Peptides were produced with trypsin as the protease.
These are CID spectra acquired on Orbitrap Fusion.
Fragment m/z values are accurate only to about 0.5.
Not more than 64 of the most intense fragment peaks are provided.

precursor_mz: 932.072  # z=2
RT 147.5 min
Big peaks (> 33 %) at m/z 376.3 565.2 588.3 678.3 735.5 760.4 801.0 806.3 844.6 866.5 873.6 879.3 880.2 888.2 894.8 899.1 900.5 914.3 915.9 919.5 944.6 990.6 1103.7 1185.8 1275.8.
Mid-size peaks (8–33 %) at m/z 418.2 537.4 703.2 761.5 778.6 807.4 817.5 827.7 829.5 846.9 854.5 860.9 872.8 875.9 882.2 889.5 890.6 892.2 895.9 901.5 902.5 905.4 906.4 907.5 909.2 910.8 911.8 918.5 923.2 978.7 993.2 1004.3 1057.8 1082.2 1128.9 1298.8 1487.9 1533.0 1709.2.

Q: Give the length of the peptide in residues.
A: The peptide has 14 residues.

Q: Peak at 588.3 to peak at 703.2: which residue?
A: The gap comes to 114.9. The residue that fits is aspartate (D), residue mass 115.0.

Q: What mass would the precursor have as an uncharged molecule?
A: (m/z − 1.00728) × 2 = 1862.129 Da.

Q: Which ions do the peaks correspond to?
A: 376.3 y1, 588.3 y3, 703.2 y4, 760.4 y5, 873.6 y6, 944.6 y7, 1057.8 y8, 1128.9 y9, 1185.8 y10, 1298.8 y11, 1533.0 y13, 418.2 b2, 565.2 b3, 678.3 b4, 735.5 b5, 806.3 b6, 919.5 b7, 990.6 b8, 1103.7 b9, 1275.8 b11, 1487.9 b13, 537.4 a3, 778.6 a6, 923.2 prec-18^2+, 761.5 y5 M+1, 807.4 b6 M+1

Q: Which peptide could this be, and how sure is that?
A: (tmt)-TSFIGAIAIGDLVK(tmt)
Confidence: 99%